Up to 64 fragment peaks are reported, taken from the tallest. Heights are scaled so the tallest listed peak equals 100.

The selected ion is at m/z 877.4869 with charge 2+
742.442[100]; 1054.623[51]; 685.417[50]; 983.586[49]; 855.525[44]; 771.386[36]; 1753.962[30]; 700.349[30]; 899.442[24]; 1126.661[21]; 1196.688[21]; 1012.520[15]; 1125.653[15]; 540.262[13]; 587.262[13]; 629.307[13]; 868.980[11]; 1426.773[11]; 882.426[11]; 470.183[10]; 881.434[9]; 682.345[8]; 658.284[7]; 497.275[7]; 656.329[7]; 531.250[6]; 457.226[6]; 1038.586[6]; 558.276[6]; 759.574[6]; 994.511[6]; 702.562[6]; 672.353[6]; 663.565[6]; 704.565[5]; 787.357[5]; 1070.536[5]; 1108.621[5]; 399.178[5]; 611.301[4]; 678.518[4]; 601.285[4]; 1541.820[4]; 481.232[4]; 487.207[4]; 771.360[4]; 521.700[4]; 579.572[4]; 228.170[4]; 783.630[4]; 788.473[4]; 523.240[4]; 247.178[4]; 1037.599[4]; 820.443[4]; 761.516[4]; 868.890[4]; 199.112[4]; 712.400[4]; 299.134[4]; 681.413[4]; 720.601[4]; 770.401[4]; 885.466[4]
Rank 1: VIDETAAAQLGPTQIVK (confidence 0.99)
Chemical formula: C77H132N20O26
Theoretical neutral mass: 1752.9622 Da
Intensity explained: 75%
Bonds covered: 10 of 16
Protein match: BPI fold-containing family B member 1 (BPIFB1, Q8SPF8)
Taxon: Bos taurus
Neutral mass: 1752.959 Da
Residues whose order the peaks leave open: V1-I2, P12-K17
Labelled peaks: [(228.170, "y2-H2O"), (457.226, "b4"), (540.262, "b5-H2O"), (558.276, "b5"), (611.301, "b6-H2O"), (629.307, "b6"), (672.353, "a7"), (682.345, "b7-H2O"), (685.417, "y6"), (700.349, "b7"), (742.442, "y7"), (771.386, "b8"), (855.525, "y8"), (868.980, "precursor-NH3(2+)"), (881.434, "b9-H2O"), (882.426, "b9-NH3"), (899.442, "b9"), (983.586, "y9"), (994.511, "b10-H2O"), (1012.520, "b10"), (1037.599, "y10-NH3"), (1054.623, "y10"), (1108.621, "y11-NH3"), (1125.653, "y11"), (1196.688, "y12"), (1426.773, "y14"), (1541.820, "y15"), (1753.962, "precursor")]

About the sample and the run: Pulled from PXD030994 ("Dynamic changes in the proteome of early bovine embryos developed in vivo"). The sample was prepared from Bos taurus. Proteins were proteolysed with trypsin. The mass spectrometer was timsTOF Pro.